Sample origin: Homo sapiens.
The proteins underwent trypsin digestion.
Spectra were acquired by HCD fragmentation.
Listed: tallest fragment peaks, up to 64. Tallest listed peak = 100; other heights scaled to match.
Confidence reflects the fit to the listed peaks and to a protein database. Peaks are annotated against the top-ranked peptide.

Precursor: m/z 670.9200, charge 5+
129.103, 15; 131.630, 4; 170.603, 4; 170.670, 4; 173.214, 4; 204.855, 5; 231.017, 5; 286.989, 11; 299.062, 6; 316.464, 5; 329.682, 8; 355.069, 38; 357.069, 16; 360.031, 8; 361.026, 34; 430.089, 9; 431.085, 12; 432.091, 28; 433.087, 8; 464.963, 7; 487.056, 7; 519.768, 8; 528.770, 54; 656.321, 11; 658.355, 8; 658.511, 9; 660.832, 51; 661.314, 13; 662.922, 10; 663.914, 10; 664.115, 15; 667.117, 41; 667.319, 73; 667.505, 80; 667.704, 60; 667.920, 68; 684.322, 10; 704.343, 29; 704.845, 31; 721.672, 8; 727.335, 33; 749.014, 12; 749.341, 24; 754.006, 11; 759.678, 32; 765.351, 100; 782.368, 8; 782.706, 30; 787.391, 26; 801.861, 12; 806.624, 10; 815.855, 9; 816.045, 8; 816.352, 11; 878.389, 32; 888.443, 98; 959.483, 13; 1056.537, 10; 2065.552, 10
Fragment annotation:
| m/z | ion |
|---|---|
| 765.35 | b21+++ |
| 888.44 | y7 |
| 667.32 | parent-NH3^5 |
| 528.77 | y9++ |
| 660.83 | b12++ |
| 667.12 | parent-H2O^5 |
| 727.34 | b20+++ |
| 878.39 | b8 |
| 704.85 | b13++ iso1 |
| 704.34 | b13++ |
| 787.39 | y6 |
| 749.34 | b7 |
| 129.10 | y1-H2O |
| 959.48 | y8 |
| 749.01 | y20+++ |
| 816.35 | y14++ iso1 |
| 1056.54 | y9 |
| 684.32 | b19+++ |
| 815.86 | y14++ |
| 329.68 | y5++ |
| 519.77 | y9-H2O++ |
| 658.36 | y5 |
Suggested sequence: TRESTSSEKVSQSPSKDSEENPATEERPEK isolated at M+1
Estimated probability: 0.85
Alternative assignments: none close
Modified residues: none
Chemical formula: C134H221N41O59
Theoretical neutral mass: 3348.5553 Da
Precursor neutral mass: 3349.564 Da (M+1 peak)